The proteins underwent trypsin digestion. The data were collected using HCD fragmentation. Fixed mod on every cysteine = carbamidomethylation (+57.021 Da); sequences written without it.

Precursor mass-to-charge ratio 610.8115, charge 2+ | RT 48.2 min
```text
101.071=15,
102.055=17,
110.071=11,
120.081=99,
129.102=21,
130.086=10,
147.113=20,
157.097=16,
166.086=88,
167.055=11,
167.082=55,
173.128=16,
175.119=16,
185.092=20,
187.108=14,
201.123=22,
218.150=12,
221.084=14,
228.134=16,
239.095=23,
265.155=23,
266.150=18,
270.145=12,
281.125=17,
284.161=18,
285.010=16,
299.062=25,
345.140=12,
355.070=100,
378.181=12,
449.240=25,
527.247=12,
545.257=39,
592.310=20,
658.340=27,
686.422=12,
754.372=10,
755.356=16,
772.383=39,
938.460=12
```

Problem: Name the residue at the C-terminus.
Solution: F (phenylalanine).

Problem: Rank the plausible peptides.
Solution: LSSEQLNPSVF (99%)

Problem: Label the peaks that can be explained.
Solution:
- 166.086: y1
- 265.155: y2
- 449.240: y4
- 201.123: b2
- 545.257: b5
- 658.340: b6
- 772.383: b7
- 270.145: b3-H2O
- 527.247: b5-H2O
- 754.372: b7-H2O
- 755.356: b7-NH3
- 938.460: b9-H2O
- 173.128: a2
- 157.097: int PS-CO
- 167.082: int PS-H2O
- 185.092: int PS
- 187.108: int SV
- 228.134: int LN
- 266.150: int PSV-H2O
- 284.161: int PSV
- 345.140: int SEQ
- 101.071: Q immonium
- 102.055: E immonium
- 120.081: F immonium